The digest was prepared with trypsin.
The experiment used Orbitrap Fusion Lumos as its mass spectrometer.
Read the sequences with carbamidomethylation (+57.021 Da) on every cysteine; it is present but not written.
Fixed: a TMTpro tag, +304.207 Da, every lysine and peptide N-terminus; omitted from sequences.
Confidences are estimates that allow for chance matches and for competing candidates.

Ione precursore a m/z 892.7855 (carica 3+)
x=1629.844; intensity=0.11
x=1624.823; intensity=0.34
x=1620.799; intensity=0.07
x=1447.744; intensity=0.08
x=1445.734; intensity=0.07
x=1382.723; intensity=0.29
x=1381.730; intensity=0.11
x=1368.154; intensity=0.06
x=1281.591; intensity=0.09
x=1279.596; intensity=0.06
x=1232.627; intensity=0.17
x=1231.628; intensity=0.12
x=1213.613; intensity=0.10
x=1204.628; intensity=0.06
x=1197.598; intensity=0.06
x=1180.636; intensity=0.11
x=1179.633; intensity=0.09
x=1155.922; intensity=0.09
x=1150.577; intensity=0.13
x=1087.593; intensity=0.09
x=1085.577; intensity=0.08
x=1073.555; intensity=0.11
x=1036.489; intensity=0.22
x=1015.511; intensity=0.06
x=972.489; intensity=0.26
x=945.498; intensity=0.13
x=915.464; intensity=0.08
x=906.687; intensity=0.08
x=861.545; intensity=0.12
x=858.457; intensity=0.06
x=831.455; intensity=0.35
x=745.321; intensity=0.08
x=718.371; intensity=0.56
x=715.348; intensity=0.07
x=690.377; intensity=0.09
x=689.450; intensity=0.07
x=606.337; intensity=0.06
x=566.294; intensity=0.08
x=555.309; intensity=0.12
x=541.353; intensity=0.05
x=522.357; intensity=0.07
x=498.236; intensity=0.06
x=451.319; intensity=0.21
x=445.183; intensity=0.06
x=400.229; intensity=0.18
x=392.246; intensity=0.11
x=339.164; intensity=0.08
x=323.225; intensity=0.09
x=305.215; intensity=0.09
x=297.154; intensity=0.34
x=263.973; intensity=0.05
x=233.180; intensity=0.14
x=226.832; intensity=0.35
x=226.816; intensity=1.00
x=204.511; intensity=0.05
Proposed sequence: SYYINQGTPAQLGGMLVDM[Oxidation]AAR (confidence 0.50); or SYYINQGTPAQLGGM[Oxidation]LVDMAAR (confidence 0.40)
These differ only in where the modification sits.
Neutral mass: 2675.335 Da
Peak assignments, taking the likeliest candidate:
- b(3), 718.371
- b(4), 831.455
- internal PAQ, 297.154
- y(10)-CH4SO, 972.489
- y(10), 1036.489
- y(4)-CH4SO, 400.229
- b(8) 13C, 1232.627
- b(5), 945.498
- b(2), 555.309
- b(8), 1231.628
- b(1), 392.246
- y(14)-CH4SO, 1381.730
- b(6), 1073.555
- b(8)-H2O, 1213.613
- a(3), 690.377
- cleaved tag, 305.215
- y(11)-CH4SO, 1085.577
- y(9)-CH4SO, 915.464
- y(14), 1445.734